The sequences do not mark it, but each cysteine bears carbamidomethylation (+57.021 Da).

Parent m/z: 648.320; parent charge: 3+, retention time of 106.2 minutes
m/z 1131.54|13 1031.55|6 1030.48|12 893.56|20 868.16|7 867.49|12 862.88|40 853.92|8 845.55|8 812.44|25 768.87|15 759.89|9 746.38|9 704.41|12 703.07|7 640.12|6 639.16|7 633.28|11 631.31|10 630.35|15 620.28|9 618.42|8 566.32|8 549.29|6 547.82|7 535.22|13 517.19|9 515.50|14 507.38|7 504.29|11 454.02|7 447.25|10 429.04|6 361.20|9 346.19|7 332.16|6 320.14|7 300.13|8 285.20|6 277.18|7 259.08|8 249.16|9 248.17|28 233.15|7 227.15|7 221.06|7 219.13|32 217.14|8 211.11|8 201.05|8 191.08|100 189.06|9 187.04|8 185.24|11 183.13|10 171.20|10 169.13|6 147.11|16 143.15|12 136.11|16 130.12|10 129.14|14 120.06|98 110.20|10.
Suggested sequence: AFTSEEFTHFLEE[+14.0157]LTK - leaning / AFTSEEFTHFLE[+14.0157]ELTK - doubtful
The doubt is over which residue is modified.
Observed mass: 1941.938 Da
Peak identities under the best match: Imm-H = 110.20, Imm-F = 120.06, y1-H2O = 129.14, y1 = 147.11, a2 = 191.08, b2-H2O = 201.05, b2 = 219.13, y2 = 248.17, b3 = 320.14, y3 = 361.20, y7 2+ = 447.25, y4 = 504.29, y9 2+ = 566.32, y5 = 633.28, y11 2+ = 704.41, y6 = 746.38, y12-H2O 2+ = 759.89, y12 2+ = 768.87, b7 or y13 2+ = 812.44, y14-H2O 2+ = 853.92, y14 2+ = 862.88, y7 = 893.56, y8 = 1030.48, y8 isotope = 1031.55, y9 = 1131.54

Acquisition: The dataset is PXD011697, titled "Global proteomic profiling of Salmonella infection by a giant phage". Species: Salmonella phage SPN3US. Conditions of this sample: material: cells; medium: M9CA medium with glucose. Proteins were proteolysed with trypsin. The experiment used Orbitrap Fusion Lumos as its mass spectrometer. Fragment masses are of low resolution, good to about 0.5 m/z.